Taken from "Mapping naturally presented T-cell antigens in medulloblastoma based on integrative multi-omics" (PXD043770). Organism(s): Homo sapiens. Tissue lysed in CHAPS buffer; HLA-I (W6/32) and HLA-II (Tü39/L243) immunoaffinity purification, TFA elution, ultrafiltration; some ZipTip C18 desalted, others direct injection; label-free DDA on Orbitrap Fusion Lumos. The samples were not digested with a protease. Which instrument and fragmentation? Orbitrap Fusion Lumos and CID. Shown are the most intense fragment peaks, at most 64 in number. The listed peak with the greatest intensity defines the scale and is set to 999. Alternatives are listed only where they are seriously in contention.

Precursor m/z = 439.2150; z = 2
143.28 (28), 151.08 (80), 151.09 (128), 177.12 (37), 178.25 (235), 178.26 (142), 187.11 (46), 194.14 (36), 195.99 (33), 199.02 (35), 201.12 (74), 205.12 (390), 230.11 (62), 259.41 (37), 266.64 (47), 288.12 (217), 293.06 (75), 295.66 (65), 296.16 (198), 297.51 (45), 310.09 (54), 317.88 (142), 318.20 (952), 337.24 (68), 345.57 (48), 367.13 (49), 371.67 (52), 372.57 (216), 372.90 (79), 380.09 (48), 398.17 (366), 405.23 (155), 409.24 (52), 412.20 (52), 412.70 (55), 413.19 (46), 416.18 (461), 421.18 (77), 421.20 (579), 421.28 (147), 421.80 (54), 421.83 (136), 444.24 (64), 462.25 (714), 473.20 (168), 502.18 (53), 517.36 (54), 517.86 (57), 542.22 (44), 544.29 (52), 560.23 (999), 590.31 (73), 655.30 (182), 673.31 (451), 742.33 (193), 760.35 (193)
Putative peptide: GETQGSLSV
Estimated confidence: secure
Modifications: none
Precursor error: -3.9 ppm
Bond coverage: 6 of 8
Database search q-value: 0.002
From protein: Protein bicaudal D homolog 2 (BICD2, Q8TD16)
Position in protein: 514-522
Taxon: Homo sapiens
Ions assigned: y2-H2O = 187.11; internal SL = 201.12; y2 = 205.12; internal TQ = 230.11; b3 = 288.12; y3 = 318.20; b4-H2O = 398.17; y4 = 405.23; b4 = 416.18; y5-H2O = 444.24; y5 = 462.25; b5 = 473.20; b6-H2O = 542.22; b6 = 560.23; y6 = 590.31; b7-H2O = 655.30; b7 = 673.31; b8-H2O = 742.33; b8 = 760.35